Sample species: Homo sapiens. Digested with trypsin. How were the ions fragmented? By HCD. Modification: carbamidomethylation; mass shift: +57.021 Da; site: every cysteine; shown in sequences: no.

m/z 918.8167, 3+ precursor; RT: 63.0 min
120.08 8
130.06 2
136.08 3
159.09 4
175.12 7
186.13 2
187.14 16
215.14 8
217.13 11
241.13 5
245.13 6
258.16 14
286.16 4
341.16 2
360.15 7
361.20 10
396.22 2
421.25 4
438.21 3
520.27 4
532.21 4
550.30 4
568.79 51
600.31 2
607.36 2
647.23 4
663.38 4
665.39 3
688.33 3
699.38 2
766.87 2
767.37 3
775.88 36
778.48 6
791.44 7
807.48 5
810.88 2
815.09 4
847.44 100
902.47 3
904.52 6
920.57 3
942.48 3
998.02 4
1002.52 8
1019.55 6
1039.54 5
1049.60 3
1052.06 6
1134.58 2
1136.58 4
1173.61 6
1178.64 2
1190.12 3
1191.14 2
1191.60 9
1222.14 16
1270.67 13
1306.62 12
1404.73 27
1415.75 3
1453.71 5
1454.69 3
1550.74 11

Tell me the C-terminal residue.
R = arginine.

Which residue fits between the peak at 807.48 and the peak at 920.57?
The gap amounts to 113.09; the matching residue is leucine or isoleucine (L/I) at residue mass 113.08.

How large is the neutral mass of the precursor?
That works out to 2753.428 Da: (m/z − 1.00728) × 3.

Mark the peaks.
mz,ion
120.08,imm. F
159.09,imm. W
175.12,y1
187.14,a2
215.14,b2
341.16,internal PGW
438.21,internal PPGW
607.36,y5
807.48,y7
815.09,y22^3
847.44,y23^3
902.47,y16^2
920.57,y8
1002.52,y18^2
1049.60,y9
1052.06,y19^2
1136.58,y20-NH3^2
1173.61,y21^2
1178.64,y10
1222.14,y22^2
1270.67,y23^2
1404.73,y12

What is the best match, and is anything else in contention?
TLPPGWVSLGRADPEEELSLTFALR
Assignment confidence: 99%